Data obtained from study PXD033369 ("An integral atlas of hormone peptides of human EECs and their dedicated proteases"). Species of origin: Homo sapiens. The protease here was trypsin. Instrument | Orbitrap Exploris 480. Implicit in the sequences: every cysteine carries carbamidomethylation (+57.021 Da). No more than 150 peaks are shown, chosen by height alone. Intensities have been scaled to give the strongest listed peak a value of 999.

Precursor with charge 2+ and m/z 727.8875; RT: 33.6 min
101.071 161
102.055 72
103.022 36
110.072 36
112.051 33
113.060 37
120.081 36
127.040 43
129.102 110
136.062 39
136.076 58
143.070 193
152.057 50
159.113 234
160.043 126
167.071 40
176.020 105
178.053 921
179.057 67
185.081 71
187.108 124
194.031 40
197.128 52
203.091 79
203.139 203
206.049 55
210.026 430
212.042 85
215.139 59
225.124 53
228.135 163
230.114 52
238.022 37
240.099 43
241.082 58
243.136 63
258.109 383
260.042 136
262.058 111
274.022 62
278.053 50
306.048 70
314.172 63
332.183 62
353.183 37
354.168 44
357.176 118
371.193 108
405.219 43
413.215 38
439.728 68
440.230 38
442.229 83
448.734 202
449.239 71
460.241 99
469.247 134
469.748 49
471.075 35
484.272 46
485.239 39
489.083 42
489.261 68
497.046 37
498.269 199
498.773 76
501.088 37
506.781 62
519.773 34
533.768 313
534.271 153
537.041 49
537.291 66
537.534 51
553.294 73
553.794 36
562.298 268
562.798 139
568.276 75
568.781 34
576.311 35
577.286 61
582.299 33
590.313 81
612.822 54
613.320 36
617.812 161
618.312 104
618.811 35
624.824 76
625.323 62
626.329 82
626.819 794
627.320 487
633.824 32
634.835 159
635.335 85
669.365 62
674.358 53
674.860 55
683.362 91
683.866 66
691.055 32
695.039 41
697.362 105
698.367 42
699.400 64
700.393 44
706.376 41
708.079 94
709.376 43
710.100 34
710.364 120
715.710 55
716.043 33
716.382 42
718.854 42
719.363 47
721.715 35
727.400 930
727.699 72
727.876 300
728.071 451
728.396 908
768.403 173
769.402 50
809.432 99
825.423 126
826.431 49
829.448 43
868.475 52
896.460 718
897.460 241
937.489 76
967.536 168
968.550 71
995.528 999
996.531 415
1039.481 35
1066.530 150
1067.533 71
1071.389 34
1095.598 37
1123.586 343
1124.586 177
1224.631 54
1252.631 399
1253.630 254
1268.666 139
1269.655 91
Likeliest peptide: SVPRGEAAGAVQELA
Posterior probability: 99%
Modifications: none
Precursor mass error: +5.5 ppm
Share of listed intensity explained: 53%
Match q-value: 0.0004
Protein match: ProSAAS (PCSK1N, Q9UHG2)
Observed mass: 1453.760 Da
Residues the ladder does not order: S1-V2, P3-E6
Labelled peaks: 995.528 is b11, 626.819 is b13++, 896.460 is b10, 627.320 is b13++ isotope, 996.531 is b11 isotope, 1252.631 is b13, 258.109 is internal QE, 1123.586 is b12, 562.298 is b12++, 1253.630 is b13 isotope, 897.460 is b10 isotope, 159.113 is a2, 203.139 is y2, 448.734 is b10++, 498.269 is b11++, 1124.586 is b12 isotope, 768.403 is b8, 967.536 is a11, 228.135 is internal VQ, 101.071 is Q immonium, 617.812 is b13-H2O++, 634.835 is y13++, 562.798 is b12++ isotope, 1268.666 is y13, 825.423 is b9, 187.108 is b2, 357.176 is internal VQE, 371.193 is internal QEL, 697.362 is b7, 618.312 is b13-H2O++ isotope, 460.241 is y4, 683.362 is b14++, 635.335 is y13++ isotope, 442.229 is y4-H2O, 626.329 is b6, 498.773 is b11++ isotope, 553.294 is b12-H2O++, 102.055 is E immonium, 449.239 is b10++ isotope, 439.728 is b10-H2O++, 489.261 is b11-H2O++, 683.866 is b14++ isotope, 314.172 is y3-H2O, 243.136 is internal EL, 669.365 is a7, 332.183 is y3, 215.139 is internal EL-CO, 674.860 is b14-H2O++ isotope, 1224.631 is a13, 674.358 is b14-H2O++, 225.124 is internal EL-H2O, 230.114 is internal QE-CO, 197.128 is internal VP, 769.402 is b8 isotope, 826.431 is b9 isotope, 829.448 is y9, 240.099 is internal QE-H2O, 698.367 is b7 isotope, 440.230 is b10-H2O++ isotope, 413.215 is b9++, 353.183 is internal QEL-H2O, 1095.598 is a12, 553.794 is b12-H2O++ isotope, 618.811 is b13-H2O++ 2nd isotope, 582.299 is internal PRGEAA